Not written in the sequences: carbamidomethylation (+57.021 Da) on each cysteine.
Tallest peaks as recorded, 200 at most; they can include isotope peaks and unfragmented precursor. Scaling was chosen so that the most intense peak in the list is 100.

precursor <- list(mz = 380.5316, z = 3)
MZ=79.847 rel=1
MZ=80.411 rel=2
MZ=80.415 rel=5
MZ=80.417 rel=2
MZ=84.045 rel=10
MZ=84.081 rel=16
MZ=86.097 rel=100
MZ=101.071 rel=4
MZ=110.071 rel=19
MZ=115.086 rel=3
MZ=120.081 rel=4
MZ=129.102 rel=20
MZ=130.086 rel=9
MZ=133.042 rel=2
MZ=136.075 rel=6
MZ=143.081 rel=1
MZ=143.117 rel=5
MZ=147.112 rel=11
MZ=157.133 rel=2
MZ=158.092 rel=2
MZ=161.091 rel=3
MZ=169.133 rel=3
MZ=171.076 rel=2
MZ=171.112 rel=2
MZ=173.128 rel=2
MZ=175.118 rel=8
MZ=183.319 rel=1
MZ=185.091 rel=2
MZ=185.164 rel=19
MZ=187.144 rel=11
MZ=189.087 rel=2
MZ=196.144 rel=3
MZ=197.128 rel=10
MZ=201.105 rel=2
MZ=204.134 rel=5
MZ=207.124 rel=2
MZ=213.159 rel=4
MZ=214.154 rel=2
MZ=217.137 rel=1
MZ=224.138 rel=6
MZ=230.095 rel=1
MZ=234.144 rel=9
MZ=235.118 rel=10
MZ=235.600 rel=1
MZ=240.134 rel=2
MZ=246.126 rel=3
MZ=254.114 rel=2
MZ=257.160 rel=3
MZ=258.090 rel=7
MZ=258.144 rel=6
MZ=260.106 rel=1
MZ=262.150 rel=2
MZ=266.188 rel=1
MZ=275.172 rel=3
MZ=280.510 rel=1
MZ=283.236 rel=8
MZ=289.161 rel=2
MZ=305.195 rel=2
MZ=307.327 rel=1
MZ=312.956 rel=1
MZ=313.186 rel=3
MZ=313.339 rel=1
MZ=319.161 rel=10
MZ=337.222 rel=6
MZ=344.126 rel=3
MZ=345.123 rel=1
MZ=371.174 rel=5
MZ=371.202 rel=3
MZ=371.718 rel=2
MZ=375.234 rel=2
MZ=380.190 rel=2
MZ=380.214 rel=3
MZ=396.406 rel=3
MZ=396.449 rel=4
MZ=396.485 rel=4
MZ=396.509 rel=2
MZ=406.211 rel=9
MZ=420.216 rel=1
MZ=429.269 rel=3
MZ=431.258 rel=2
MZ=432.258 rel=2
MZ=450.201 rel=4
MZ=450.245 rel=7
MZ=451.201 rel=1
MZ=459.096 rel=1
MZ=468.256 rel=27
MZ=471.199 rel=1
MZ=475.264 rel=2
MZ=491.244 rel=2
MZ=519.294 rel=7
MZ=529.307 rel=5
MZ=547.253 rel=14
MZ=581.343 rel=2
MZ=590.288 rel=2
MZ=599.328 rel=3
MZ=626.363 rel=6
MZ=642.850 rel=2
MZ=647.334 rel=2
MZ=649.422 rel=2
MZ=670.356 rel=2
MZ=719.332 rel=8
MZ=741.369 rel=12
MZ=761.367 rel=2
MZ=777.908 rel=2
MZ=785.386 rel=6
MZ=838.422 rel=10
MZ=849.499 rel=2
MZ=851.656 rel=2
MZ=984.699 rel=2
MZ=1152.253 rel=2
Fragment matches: 147.11 (y_1 +K) | 234.14 (y_2 +S) | 371.20 (y_3 +H) | 468.26 (y_4 +P) | 581.34 (y_5 +I) | 741.37 (y_6 +C) | 838.42 (y_7 +P) | 129.10 (y_1-H2O) | 130.09 (y_1-NH3) | 450.25 (y_4-H2O) | 197.13 (b_2-H2O) | 187.14 (a_2) | 161.09 (int. TS-CO) | 171.08 (int. TS-H2O) | 185.09 (int. SP) | 189.09 (int. TS) | 207.12 (int. PH-CO) | 230.10 (int. PC-CO) | 235.12 (int. PH) | 258.09 (int. PC) | 345.12 (int. SPC) | 371.17 (int. PCI) | 84.08 (immonium K-NH3) | 86.10 (immonium L/I) | 110.07 (immonium H) | 133.04 (immonium C(cam))
Proposed sequence: LTSPCIPHSK
Assignment confidence: very high
Modifications: only the fixed ones; Molecular formula: C49H82N14O15S; Calculated mass: 1138.5805 Da; Mass error: -6.6 ppm; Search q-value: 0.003; From protein: Calpain catalytic domain-containing protein (A0A5K4F2L7); Location: 76-85; Species: Schistosoma mansoni; Stretches of unproven order: L1-S3

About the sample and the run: Sample species: Schistosoma mansoni. Experimental condition: material: esophageal fragment of adult worm; time: adult, 45 days after mouse infection. Digestion: trypsin. Which instrument? Q Exactive HF.